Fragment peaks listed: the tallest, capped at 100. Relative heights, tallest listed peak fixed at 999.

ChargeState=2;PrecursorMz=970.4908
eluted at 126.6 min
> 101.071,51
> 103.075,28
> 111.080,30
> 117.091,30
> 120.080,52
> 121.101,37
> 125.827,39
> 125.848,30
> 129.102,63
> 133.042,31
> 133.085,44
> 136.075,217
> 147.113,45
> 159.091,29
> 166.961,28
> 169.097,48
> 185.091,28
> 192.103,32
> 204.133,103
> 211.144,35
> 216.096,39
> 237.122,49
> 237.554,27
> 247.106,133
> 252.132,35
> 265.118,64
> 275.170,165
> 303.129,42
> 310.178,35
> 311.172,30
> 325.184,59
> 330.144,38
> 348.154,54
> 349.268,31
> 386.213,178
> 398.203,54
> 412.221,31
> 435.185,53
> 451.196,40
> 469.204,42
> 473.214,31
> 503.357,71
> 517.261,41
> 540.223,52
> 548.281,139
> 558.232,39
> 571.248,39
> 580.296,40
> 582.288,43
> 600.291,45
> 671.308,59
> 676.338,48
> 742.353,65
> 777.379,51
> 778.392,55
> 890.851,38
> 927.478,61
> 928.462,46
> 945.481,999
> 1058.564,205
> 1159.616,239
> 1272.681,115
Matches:
  YTTSSQLTLPATQC[+57.0215]LAGK | secure
Elemental formula: C83H138N22O29S
Calculated mass: 1938.9721 Da
Precursor mass error: -2.6 ppm
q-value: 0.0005
Precursor neutral mass: 1938.967 Da
Ions assigned: {"imm. Q": 101.071, "y1-18": 129.102, "imm. C(cam)": 133.042, "imm. Y": 136.075, "y1": 147.113, "internal PA": 169.097, "y2": 204.133, "internal LP": 211.144, "internal SQ": 216.096, "a2": 237.122, "b2-18": 247.106, "b2": 265.118, "y3": 275.170, "internal SSQ": 303.129, "b3-18": 348.154, "internal PATQ": 398.203, "b4-18": 435.185, "internal QC[+57.0215]LA": 473.214, "b5": 540.223, "y5": 548.281, "internal PATQC[+57.0215]": 558.232, "y11(2+)": 580.296, "y6": 676.338, "y7": 777.379, "y9-18": 927.478, "y9-17": 928.462, "y9": 945.481, "y10": 1058.564, "y11": 1159.616, "y12": 1272.681}

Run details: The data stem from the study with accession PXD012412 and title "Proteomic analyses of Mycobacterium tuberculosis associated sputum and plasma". The study covers Mycobacterium tuberculosis and Homo sapiens. The sample: extract: FASP tryptic digest. Proteins were proteolysed with trypsin. MS instrument: Q Exactive | fragmentation: HCD.